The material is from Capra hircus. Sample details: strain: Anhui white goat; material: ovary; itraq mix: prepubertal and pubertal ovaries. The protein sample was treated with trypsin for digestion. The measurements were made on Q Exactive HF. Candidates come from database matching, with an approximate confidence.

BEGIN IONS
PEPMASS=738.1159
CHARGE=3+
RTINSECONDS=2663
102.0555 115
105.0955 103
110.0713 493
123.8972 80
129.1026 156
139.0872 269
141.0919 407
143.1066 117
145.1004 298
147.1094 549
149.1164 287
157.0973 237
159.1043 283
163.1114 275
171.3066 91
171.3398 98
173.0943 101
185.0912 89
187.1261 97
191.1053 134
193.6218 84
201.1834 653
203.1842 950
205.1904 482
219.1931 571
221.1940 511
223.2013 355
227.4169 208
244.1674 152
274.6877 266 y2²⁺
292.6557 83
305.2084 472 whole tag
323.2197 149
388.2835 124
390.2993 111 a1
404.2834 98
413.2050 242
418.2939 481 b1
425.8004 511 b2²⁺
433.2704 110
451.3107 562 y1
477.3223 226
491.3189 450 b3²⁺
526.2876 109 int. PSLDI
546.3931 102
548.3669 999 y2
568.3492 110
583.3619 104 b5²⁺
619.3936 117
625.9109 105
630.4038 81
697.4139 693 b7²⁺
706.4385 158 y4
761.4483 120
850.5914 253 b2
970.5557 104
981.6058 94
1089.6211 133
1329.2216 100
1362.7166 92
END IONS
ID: [+304.2054]-LK[+304.2054]MPSLDISAPK[+304.2054]
How sure: very high
Modifications: an iTRAQ 8-plex tag on the N-terminus, an iTRAQ 8-plex tag on K2 and an iTRAQ 8-plex tag on K12 | Theoretical neutral mass: 2211.3429 Da | Precursor error: -7.7 ppm | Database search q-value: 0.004 | Measured neutral mass: 2211.326 Da | Order not shown by the fragments: P4-S5, L6-D7, S9-A10